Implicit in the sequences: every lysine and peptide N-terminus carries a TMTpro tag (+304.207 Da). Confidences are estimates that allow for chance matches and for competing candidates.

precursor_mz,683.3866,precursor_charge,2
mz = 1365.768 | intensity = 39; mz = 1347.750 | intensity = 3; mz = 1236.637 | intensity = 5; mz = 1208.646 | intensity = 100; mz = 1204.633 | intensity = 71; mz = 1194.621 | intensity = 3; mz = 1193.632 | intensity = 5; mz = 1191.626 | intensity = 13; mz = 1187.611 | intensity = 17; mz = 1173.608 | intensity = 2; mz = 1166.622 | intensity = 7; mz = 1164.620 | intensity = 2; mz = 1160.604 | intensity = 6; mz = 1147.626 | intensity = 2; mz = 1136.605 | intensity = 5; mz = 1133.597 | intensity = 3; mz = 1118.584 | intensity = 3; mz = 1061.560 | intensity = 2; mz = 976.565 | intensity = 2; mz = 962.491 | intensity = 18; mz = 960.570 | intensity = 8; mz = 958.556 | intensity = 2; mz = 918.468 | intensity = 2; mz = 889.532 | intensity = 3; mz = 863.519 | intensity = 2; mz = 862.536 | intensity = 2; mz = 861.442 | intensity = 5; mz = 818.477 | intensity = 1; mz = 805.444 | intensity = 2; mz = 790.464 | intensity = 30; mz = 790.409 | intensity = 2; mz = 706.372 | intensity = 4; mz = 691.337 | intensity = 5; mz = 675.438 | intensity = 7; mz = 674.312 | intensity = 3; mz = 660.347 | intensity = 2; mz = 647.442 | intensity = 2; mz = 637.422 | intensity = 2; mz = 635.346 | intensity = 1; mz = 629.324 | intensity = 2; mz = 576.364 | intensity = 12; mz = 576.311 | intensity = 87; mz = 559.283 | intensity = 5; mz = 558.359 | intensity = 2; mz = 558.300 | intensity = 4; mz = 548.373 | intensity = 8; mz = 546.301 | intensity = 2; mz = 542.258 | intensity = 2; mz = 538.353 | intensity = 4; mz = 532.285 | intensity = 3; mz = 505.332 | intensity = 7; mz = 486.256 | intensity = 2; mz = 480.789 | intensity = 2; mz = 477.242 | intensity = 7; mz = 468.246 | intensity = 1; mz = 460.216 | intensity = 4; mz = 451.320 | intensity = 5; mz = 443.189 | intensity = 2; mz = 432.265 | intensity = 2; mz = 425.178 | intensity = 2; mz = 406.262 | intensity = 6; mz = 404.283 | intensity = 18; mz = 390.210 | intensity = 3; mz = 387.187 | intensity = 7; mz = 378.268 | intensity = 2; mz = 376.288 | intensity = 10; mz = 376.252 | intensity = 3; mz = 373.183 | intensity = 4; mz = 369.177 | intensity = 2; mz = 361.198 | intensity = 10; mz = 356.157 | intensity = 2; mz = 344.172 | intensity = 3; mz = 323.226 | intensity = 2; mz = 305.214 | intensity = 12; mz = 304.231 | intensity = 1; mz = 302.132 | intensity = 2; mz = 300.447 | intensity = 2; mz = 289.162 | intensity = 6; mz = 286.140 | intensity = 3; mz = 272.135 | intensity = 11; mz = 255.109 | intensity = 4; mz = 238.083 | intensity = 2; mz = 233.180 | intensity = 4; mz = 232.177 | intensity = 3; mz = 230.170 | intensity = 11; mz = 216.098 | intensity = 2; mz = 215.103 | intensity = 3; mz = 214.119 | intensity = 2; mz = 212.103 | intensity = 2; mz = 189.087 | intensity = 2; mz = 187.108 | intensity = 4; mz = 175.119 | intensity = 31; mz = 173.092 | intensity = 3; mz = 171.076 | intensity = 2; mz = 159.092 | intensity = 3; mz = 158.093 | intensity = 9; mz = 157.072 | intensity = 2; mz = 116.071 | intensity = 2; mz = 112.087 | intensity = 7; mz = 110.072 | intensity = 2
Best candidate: VTAVDVSTNR
Est. probability: 0.99
Mods: only the fixed ones | Share of listed intensity explained: 51% | Bonds covered: 9 of 9 | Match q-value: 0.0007 | From protein: Heat shock 70 kDa protein 12B (HSPA12B, Q96MM6) | Position in protein: 666-675 | Species: Homo sapiens | Precursor neutral mass: 1364.759 Da
Fragment annotation:
mz,ion
576.311,y5
1365.768,precursor
175.119,y1
790.464,b5
404.283,b1
962.491,y9
305.214,whole tag
576.364,b3
272.135,y2-NH3
376.288,a1
158.093,y1-NH3
548.373,a3
505.332,b2
112.087,immonium R-NH3
477.242,y4
675.438,b4
387.187,TAVD internal
289.162,y2
861.442,y8
691.337,y6
559.283,y5-NH3
460.216,y4-NH3
558.300,y5-H2O
373.183,y3-NH3
187.108,VS internal
215.103,VD internal
889.532,b6
173.092,TA internal
390.210,y3
286.140,AVD internal
674.312,y6-NH3
790.409,y7
171.076,ST-H2O internal
558.359,b3-H2O
189.087,ST internal
976.565,b7
958.556,b7-H2O
647.442,a4
216.098,TN internal

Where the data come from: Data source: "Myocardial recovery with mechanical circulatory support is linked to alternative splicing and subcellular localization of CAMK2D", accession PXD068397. The sample analysed here came from Homo sapiens. Digestion: trypsin. Note that the instrument was Q Exactive HF-X. Charge deconvolution was applied to those fragments whose charge was readable.